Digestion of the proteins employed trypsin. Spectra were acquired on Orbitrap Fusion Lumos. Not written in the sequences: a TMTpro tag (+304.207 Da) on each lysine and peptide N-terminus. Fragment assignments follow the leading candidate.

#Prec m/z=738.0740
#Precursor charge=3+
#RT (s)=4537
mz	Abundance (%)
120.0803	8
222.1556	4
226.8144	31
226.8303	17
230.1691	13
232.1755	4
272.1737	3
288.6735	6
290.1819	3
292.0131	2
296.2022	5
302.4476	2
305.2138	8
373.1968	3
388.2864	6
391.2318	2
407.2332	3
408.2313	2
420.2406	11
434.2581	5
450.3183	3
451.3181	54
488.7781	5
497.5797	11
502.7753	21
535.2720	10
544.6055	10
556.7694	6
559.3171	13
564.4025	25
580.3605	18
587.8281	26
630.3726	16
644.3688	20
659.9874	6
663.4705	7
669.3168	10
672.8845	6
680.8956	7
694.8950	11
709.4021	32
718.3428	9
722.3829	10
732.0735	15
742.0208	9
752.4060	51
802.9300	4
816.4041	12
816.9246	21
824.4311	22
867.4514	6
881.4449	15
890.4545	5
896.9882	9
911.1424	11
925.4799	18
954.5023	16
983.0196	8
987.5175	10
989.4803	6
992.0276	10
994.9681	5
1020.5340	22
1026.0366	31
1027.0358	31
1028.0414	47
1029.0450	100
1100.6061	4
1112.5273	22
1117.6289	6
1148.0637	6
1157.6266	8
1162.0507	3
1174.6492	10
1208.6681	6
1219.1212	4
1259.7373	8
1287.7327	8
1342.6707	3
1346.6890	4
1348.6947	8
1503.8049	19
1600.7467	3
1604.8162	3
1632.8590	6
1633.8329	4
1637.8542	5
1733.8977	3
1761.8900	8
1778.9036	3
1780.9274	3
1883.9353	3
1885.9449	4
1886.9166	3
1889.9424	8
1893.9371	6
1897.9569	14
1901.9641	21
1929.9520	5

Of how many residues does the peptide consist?
Its length is 13 residues.

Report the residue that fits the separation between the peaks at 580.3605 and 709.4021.
A gap of 129.0416 fits glutamate (E), residue mass 129.0426.

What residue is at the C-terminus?
Lysine (K).

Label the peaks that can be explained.
b2++: 288.6735
intact tag: 305.2138
b3-NH3++: 373.1968
b1+: 420.2406
y1+: 451.3181
b5++: 502.7753
b6++: 559.3171
y2+: 580.3605
b7++: 587.8281
b8++: 644.3688
b9++: 694.8950
y3+: 709.4021
precursor-H2O+++: 732.0735
b10++: 752.4060
b11++: 816.9246
y4+: 824.4311
b12++: 881.4449
y12++: 896.9882
y5+: 925.4799
b5-NH3+: 987.5175
b6-NH3+: 1100.6061
b6+: 1117.6289
b7-NH3+: 1157.6266
b7+: 1174.6492
y8+: 1208.6681
a8+: 1259.7373
b8+: 1287.7327
b10+: 1503.8049
b11+: 1632.8590
a12+: 1733.8977
b12+: 1761.8900

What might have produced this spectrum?
DRWLELGLTDEEK
Conf.: near certain

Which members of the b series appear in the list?
b1, b2, b5, b6, b7, b8, b9, b10, b11 and b12.

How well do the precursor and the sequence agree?
Referenced to the computed m/z of 738.0750, the error is -1.4 ppm.

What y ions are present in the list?
y1, y2, y3, y4, y5, y8 and y12.